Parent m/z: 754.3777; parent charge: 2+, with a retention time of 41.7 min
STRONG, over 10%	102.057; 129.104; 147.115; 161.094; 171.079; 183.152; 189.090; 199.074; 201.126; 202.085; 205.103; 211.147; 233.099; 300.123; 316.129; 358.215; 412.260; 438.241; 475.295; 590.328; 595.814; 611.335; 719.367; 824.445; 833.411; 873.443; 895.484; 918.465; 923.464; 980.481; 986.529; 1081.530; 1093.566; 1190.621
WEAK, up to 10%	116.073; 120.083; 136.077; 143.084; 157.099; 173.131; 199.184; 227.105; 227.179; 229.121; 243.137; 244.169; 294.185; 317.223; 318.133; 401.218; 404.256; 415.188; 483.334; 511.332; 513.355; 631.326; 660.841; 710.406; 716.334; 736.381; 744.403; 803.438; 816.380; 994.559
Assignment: TSEPIFNEDAGTVK (firm, 99%)
Modifications: none
Molecular formula: C65H102N16O25
Monoisotopic mass: 1506.7202 Da
Precursor mass error: +13.7 ppm
Share of listed intensity explained: 62%
Bonds covered: 10 of 13
Organism: Carnobacterium divergens
Ions assigned: 102.06 (imm E), 120.08 (imm F), 129.10 (y1-H2O), 147.12 (y1), 161.09 (a2), 171.08 (b2-H2O), 173.13 (internal TV-CO), 183.15 (internal PI-CO), 189.09 (b2), 201.13 (internal TV), 211.15 (internal PI), 227.11 (internal EP), 300.12 (b3-H2O), 318.13 (b3), 358.22 (internal PIF), 404.26 (y4), 415.19 (b4), 475.30 (y5), 590.33 (y6), 595.81 (y11^2), 716.33 (internal PIFNED), 719.37 (y7), 816.38 (y8-NH3), 833.41 (y8), 980.48 (y9), 1093.57 (y10), 1190.62 (y11)

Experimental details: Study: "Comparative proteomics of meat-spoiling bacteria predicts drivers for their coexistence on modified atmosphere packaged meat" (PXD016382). Sample conditions: material: bacterial cells; medium: meat simulation medium; time: exponential growth phase. The enzyme used for digestion was trypsin. The spectra come from Q Exactive HF-X, and fragmentation was by HCD.